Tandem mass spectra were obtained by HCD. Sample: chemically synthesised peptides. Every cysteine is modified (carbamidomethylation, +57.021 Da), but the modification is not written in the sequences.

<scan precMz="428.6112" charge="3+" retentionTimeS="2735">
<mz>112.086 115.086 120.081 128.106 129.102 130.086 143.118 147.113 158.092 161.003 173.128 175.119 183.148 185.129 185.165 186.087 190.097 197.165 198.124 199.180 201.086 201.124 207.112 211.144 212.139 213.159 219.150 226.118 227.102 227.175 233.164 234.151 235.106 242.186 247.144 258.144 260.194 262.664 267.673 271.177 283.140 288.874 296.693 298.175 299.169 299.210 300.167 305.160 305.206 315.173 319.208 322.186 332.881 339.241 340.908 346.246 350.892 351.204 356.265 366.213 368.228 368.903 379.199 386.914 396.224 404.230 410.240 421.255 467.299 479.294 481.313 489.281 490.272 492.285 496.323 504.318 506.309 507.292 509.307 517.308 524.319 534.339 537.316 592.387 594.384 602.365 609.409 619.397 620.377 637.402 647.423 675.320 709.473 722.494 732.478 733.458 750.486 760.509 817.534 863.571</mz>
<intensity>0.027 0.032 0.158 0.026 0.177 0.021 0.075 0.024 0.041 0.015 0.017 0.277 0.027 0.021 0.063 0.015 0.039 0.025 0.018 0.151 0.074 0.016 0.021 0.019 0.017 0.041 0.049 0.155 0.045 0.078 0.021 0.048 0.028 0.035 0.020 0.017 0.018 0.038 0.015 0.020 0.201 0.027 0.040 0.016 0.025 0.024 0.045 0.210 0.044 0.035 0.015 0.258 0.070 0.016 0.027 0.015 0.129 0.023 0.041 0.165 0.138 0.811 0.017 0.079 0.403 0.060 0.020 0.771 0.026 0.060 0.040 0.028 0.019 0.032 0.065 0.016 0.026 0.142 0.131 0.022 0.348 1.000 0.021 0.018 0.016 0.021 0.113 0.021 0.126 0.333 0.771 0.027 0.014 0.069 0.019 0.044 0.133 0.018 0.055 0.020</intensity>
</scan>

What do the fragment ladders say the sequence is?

The precursor ion (m/z 428.6112, charge 3+) has a neutral mass of 1282.812 Da.

y ions: C-terminus first, starting mass water plus a proton (19.018):
y1 175.119: +156.101 = R
y2 322.186: +147.067 = F
y3 421.255: +99.069 = V
y4 534.339: +113.084 = L/I
y5 647.423: +113.084 = L/I
y6 760.509: +113.086 = L/I
y7 817.534: +57.025 = G
MH+ exceeds the last y ion by 466.29, corresponding to an unread stretch

The b series is read from the N-terminus and starts from a proton (1.007):
b2 242.186: +241.179 = perhaps K + L/I (order unknown)
b3 339.241: +97.055 = P
b4 467.299: +128.058 = Q
b5 524.319: +57.020 = G
b6 637.402: +113.083 = L/I
b7 750.486: +113.084 = L/I
b8 863.571: +113.085 = L/I
MH+ less water exceeds the last b ion by 402.24, corresponding to an unread stretch

The steps fix <gap 241.179>PQGLLLVFR, where a mass stands for residues that they leave open. Leu and Ile weigh the same, so both are written L.

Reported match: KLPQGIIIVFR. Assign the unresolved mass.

KL weighs 241.179, for the gap of 241.179.
Its calculated mass is 1282.813 Da, and the precursor gives 1282.812.

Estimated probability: 99%
Peak annotations:
112.086: imm R-17
120.081: imm F
158.092: y1-17
175.119: y1
183.148: internal-LP-28
185.165: internal-IV-28
186.087: internal-QG
198.124: internal-PQ-28
199.180: internal-II-28
211.144: internal-LP
213.159: internal-IV
219.150: internal-VF-28
226.118: internal-PQ
227.175: internal-II
234.151: b4(2+)
242.186: b2
247.144: internal-VF
262.664: b5(2+)
267.673: y4(2+)
283.140: internal-PQG
299.169: internal-QGI
305.160: y2-17
319.208: b6(2+)
322.186: y2
339.241: b3
396.224: internal-LPQG
404.230: y3-17
421.255: y3
467.299: b4
496.323: a5
506.309: b5-18
507.292: b5-17
509.307: internal-PQGII
517.308: y4-17
524.319: b5
534.339: y4
609.409: a6
619.397: b6-18
620.377: b6-17
637.402: b6
647.423: y5
722.494: a7
732.478: b7-18
733.458: b7-17
750.486: b7
760.509: y6
817.534: y7
863.571: b8